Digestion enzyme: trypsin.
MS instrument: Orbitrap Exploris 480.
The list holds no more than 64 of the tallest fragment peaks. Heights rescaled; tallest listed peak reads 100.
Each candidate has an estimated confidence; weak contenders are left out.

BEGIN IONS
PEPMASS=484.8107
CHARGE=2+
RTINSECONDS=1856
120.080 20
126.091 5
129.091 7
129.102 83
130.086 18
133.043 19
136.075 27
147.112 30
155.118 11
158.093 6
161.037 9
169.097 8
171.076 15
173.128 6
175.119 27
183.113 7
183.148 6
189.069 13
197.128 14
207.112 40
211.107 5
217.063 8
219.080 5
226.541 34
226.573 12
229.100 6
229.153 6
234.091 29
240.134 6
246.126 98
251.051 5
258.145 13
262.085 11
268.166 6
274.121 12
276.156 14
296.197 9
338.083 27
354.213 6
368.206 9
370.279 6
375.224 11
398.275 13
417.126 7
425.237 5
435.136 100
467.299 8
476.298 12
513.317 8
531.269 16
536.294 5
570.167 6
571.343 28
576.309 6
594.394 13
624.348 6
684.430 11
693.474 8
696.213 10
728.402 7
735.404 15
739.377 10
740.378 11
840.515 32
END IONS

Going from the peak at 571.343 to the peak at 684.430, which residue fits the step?
The interval measures 113.087 and matches leucine or isoleucine (L/I), residue mass 113.084.

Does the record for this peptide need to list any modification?
No, there is none to report.

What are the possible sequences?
{"KGVLPVVEK": "very high"}

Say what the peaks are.
147.112 is y_1 | 276.156 is y_2 | 375.224 is y_3 | 571.343 is y_5 | 684.430 is y_6 | 840.515 is y_8 | 398.275 is b_4 | 594.394 is b_6 | 129.102 is y_1-H2O | 130.086 is y_1-NH3 | 258.145 is y_2-H2O | 169.097 is b_2-NH3 | 268.166 is b_3-NH3 | 370.279 is a_4 | 476.298 is prec-NH3^2 | 296.197 is internal-PVV | 425.237 is internal-PVVE

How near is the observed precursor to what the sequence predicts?
Against the calculated m/z of 484.8106, the error is +0.2 ppm.

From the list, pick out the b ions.
b4 and b6.

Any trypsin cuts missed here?
The chain stayed uncut after K1, which makes 1.

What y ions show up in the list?
y1, y2, y3, y5, y6 and y8.